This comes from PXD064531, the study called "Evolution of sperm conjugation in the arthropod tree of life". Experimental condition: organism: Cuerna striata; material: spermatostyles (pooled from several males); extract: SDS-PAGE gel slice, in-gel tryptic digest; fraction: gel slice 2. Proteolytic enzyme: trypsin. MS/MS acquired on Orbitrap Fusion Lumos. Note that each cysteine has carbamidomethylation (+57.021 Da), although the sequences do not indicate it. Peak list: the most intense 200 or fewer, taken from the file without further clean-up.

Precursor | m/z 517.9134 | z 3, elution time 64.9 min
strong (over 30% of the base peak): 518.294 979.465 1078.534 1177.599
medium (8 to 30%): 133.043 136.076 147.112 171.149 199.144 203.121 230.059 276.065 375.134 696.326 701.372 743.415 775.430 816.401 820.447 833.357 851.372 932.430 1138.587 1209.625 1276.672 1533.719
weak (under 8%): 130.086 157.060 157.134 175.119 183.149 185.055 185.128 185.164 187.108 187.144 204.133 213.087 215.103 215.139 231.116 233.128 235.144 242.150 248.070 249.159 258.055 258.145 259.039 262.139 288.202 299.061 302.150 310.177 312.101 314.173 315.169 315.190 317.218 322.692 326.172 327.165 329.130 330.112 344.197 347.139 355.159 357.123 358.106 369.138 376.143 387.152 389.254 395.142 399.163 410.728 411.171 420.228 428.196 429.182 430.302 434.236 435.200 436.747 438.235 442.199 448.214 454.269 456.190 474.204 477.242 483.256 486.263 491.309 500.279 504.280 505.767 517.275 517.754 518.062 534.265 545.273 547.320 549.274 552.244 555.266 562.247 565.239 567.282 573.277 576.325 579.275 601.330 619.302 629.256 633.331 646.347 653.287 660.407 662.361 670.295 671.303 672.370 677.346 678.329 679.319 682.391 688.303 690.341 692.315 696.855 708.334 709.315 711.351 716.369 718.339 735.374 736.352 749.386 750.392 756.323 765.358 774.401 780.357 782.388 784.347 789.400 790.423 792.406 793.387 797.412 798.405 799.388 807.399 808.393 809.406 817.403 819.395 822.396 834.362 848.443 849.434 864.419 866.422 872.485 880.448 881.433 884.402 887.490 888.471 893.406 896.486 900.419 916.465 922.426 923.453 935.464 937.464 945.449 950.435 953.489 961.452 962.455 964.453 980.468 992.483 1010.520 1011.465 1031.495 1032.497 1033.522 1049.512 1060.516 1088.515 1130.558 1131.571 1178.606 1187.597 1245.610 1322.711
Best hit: CDVVVYDRPWDK
Estimated confidence: very high, 99%
Other candidates: nothing close
Mods: only the fixed ones
Formula: C69H102N18O21S
Bonds covered: 10 of 11
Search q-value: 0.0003
Order not shown by the fragments: C1-D2
Assignments:
* 1078.534 = y8
* 979.465 = y7
* 1177.599 = y9
* 276.065 = b2
* 816.401 = y6
* 171.149 = internal VV-CO
* 136.076 = Imm-Y
* 701.372 = y5
* 375.134 = b3
* 833.357 = b7-H2O
* 147.112 = y1
* 1276.672 = y10
* 199.144 = internal VV
* 133.043 = a1
* 215.103 = internal DV
* 314.173 = internal DVV
* 130.086 = y1-NH3
* 187.108 = internal DV-CO
* 545.273 = y4
* 961.452 = y7-H2O
* 347.139 = a3
* 262.139 = y2
* 248.070 = a2
* 1060.516 = y8-H2O
* 962.455 = y7-H2O isotope
* 534.265 = internal VYDR
* 980.468 = y7 isotope
* 555.266 = b5-H2O
* 258.055 = b2-H2O
* 435.200 = internal YDR
* 474.204 = b4
* 817.403 = y6 isotope
* 573.277 = b5
* 357.123 = b3-H2O
* 1178.606 = y9 isotope
* 456.190 = b4-H2O
* 834.362 = b7-H2O isotope
* 448.214 = y3